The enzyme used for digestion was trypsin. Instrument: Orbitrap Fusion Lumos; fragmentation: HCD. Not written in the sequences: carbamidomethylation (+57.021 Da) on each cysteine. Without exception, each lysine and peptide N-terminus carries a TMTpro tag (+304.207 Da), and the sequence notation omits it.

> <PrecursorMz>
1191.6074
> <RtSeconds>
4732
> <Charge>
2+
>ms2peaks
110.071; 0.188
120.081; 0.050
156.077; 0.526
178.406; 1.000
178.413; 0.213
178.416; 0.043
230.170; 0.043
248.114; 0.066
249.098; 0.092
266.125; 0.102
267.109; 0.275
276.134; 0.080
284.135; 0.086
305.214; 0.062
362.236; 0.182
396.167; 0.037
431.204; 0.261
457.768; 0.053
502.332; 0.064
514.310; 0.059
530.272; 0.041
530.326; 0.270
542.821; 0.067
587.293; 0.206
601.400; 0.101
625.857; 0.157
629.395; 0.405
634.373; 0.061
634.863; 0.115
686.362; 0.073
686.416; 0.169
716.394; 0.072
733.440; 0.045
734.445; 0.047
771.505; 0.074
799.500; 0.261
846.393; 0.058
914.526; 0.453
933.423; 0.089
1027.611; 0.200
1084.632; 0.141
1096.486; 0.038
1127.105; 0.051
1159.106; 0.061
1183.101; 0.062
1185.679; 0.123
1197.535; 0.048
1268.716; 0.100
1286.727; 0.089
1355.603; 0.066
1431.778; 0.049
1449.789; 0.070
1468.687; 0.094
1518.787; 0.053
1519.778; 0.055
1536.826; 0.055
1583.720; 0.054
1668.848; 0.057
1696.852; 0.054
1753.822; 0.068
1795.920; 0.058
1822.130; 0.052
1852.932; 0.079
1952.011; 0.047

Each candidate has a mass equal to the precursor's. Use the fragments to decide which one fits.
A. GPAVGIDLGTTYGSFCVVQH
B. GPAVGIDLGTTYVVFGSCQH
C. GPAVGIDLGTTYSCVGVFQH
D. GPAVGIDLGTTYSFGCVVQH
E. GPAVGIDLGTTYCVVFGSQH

Answer: C
Matched b and y ions by option: 20 for A, 20 for B, 30 for C, 22 for D and 20 for E.

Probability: 99%
Assignments: y1 at 156.077, y2 at 284.135, y3 at 431.204, y4 at 530.272, y5 at 587.293, y6 at 686.362, y7 at 846.393, y8 at 933.423, y9 at 1096.486, y10 at 1197.535, y12 at 1355.603, y13 at 1468.687, y14 at 1583.720, y16 at 1753.822, b1 at 362.236, b3 at 530.326, b4 at 629.395, b5 at 686.416, b6 at 799.500, b7 at 914.526, b8 at 1027.611, b9 at 1084.632, b10 at 1185.679, b11 at 1286.727, b12 at 1449.789, b13 at 1536.826, b14 at 1696.852, b15 at 1795.920, b16 at 1852.932, b17 at 1952.011, y2-H2O at 266.125, y2-NH3 at 267.109, b11-H2O at 1268.716, b12-H2O at 1431.778, a3 at 502.332, a4 at 601.400, a6 at 771.505, a14 at 1668.848, p-NH3(2+) at 1183.101, int(FQ) at 276.134, imm H at 110.071, imm F at 120.081, tag ion at 305.214